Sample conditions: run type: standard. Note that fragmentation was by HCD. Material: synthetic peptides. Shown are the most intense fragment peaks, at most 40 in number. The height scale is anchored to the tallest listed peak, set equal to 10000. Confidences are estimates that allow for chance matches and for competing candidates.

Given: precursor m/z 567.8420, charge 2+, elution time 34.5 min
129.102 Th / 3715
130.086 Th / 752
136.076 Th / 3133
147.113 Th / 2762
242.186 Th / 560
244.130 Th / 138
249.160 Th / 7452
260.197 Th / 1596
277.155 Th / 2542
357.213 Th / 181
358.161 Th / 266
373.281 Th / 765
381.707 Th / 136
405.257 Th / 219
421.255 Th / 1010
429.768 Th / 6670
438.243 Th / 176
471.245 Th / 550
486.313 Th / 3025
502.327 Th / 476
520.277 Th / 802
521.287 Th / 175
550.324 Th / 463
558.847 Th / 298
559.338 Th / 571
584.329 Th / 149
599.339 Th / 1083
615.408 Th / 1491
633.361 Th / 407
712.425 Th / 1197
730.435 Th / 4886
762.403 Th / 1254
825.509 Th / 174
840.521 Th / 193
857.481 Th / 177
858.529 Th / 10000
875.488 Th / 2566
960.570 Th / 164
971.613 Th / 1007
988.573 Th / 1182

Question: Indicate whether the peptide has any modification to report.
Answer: No reportable modification.

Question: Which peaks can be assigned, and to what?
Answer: 147.11 is y1+ +K, 260.20 is y2+ +I, 373.28 is y3+ +I, 502.33 is y4+ +E, 615.41 is y5+ +I, 730.44 is y6+ +D, 858.53 is y7+ +K, 429.77 is y7++, 971.61 is y8+ +L, 486.31 is y8++, 277.16 is b2+ +YL, 520.28 is b4+ +KD, 633.36 is b5+ +I, 762.40 is b6+ +E, 381.71 is b6++, 875.49 is b7+ +I, 438.24 is b7++, 988.57 is b8+ +I, 129.10 is y1-H2O+, 130.09 is y1-NH3+, 242.19 is y2-H2O+, 712.43 is y6-H2O+, 840.52 is y7-H2O+, 421.26 is y7-NH3++, 857.48 is b7-H2O+, 249.16 is a2+, 960.57 is a8+, 244.13 is KD internal, 357.21 is LKD internal, 358.16 is DIE internal, 471.25 is DIEI internal, 136.08 is imm. Y

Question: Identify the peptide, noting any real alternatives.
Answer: YLKDIEIIK (99%)

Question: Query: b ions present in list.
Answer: b2, b4, b5, b6, b7 and b8.

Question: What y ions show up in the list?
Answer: y1, y2, y3, y4, y5, y6, y7 and y8.